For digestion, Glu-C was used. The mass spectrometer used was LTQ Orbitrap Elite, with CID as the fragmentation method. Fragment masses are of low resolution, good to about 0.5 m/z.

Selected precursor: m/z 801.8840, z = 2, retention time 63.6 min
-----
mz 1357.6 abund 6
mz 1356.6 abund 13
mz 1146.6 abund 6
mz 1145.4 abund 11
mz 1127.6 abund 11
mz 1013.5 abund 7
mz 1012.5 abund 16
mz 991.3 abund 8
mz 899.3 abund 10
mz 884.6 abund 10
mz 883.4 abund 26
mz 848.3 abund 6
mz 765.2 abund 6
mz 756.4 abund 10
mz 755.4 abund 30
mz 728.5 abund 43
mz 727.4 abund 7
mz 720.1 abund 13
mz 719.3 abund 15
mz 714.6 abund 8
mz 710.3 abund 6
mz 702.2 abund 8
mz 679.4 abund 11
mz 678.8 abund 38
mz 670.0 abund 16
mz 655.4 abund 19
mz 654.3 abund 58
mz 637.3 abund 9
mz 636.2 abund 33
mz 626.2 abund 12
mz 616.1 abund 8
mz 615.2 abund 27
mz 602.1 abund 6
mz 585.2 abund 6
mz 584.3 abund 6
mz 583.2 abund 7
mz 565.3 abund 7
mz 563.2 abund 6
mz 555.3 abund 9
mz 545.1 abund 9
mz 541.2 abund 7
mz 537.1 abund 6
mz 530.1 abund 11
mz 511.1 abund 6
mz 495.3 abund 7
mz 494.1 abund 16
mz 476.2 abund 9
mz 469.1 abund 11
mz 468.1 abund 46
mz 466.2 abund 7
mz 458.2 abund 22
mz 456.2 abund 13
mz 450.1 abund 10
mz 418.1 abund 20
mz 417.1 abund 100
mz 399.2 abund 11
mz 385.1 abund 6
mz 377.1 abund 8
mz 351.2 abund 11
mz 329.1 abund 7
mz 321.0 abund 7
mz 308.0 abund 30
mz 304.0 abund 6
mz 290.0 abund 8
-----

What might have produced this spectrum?
TSIRPSIQEDGGDVE
Chance of being right: 99%

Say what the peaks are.
b14++ 728.5, b13++ 678.8, b7 755.4, b8 883.4, b4 458.2, b9 1012.5, b13 1356.6, y7 720.1, b10 1127.6, y11 1145.4, b8 13C 884.6, b7 13C 756.4, y5 476.2, b5 555.3, y7-H2O 702.2, a7 727.4, b9 13C 1013.5, b13 13C 1357.6, y8 848.3, y11 13C 1146.6, b5-H2O 537.1

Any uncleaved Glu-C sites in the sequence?
1, located after E9.

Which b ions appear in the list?
b4, b5, b7, b8, b9, b10, b13 and b14.

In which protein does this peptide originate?
NifU-like protein C1709.19c (SPBC1709.19c, Q9UUB8), residues 167 to 181.